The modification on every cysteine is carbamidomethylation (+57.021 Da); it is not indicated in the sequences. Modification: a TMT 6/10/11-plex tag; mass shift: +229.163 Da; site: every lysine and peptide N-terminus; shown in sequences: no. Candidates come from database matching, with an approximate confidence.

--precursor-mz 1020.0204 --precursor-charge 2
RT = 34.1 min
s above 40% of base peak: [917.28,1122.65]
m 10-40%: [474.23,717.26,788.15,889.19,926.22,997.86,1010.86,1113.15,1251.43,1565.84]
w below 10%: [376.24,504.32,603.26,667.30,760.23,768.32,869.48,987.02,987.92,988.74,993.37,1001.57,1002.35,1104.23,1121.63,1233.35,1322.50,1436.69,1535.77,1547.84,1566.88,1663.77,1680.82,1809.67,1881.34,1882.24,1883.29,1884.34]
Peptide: EDENAEPVGTTYQK
Conf.: 0.99
Modifications: only the fixed ones
Chemical formula: C82[13C]8H141N19[15N]2O32
Calculated mass: 2038.0261 Da
Error: +0.1 ppm
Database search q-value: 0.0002
Source protein: Drebrin (DBN1, Q16643)
Protein positions: 152-165
Organism: Homo sapiens
Residues whose order the peaks leave open: P7-V8
Fragment matches:
376.24 → y(1)
474.23 → b(2)
504.32 → y(2)
603.26 → b(3)
667.30 → y(3)
717.26 → b(4)
760.23 → a(5)
768.32 → y(4)
788.15 → b(5)
869.48 → y(5)
889.19 → a(6)
917.28 → b(6)
926.22 → y(6)
1010.86 → p-H2O++
1122.65 → y(8)
1251.43 → y(9)
1322.50 → y(10)
1436.69 → y(11)
1535.77 → b(12)
1547.84 → y(12)-H2O
1565.84 → y(12)
1566.88 → y(12) isotope
1680.82 → y(13)

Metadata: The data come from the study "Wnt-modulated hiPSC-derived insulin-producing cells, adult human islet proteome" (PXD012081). The sample is from Homo sapiens. Sample conditions: run type: fraction series; material: hiPSC-derived pancreatic endocrine cells and adult pancreatic islets (mixed in TMT pool); extract: basic pH reversed-phase peptide fraction. The peptides come from proteins digested with trypsin. MS instrument: Orbitrap Fusion | fragmentation: CID. Fragments were measured at unit resolution, so match them within 0.5 m/z.